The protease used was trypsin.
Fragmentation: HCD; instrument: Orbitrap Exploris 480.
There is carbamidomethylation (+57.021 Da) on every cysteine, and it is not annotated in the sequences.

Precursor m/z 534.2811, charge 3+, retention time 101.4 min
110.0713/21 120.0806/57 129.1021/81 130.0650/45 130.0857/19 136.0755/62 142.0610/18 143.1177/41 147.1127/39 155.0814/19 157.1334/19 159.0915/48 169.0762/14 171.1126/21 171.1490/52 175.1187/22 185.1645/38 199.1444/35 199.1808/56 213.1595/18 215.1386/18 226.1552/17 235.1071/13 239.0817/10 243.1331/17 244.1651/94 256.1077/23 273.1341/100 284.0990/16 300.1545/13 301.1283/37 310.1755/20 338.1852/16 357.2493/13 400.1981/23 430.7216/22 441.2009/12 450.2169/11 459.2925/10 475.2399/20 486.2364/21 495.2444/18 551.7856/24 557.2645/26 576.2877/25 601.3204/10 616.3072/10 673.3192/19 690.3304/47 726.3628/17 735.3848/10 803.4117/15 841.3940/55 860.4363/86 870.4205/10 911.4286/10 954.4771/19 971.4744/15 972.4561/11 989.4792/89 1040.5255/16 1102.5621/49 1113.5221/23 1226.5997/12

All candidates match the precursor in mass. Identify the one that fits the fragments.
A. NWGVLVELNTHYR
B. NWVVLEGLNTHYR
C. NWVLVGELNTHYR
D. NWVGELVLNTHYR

NWVVLEGLNTHYR, option B. b and y ions matched: 7 for A, 15 for B, 11 for C and 9 for D.

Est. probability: 0.99
Identified fragments: 175.1187 -> y1 +R; 338.1852 -> y2 +Y; 475.2399 -> y3 +H; 576.2877 -> y4 +T; 690.3304 -> y5 +N; 803.4117 -> y6 +L; 860.4363 -> y7 +G; 430.7216 -> y7 2+; 989.4792 -> y8 +E; 495.2444 -> y8 2+; 1102.5621 -> y9 +L; 551.7856 -> y9 2+; 601.3204 -> y10 2+ +V; 301.1283 -> b2 +NW; 400.1981 -> b3 +V; 971.4744 -> y8-H2O; 972.4561 -> y8-NH3; 486.2364 -> y8-H2O 2+; 735.3848 -> y12-NH3 2+; 284.0990 -> b2-NH3; 273.1341 -> a2; 143.1177 -> int(GL-CO); 171.1126 -> int(GL); 171.1490 -> int(VV-CO); 185.1645 -> int(VL-CO); 199.1444 -> int(VV); 213.1595 -> int(VL); 215.1386 -> int(LE-CO); 243.1331 -> int(LE); 300.1545 -> int(LEG); 110.0713 -> imm. H; 136.0755 -> imm. Y; 159.0915 -> imm. W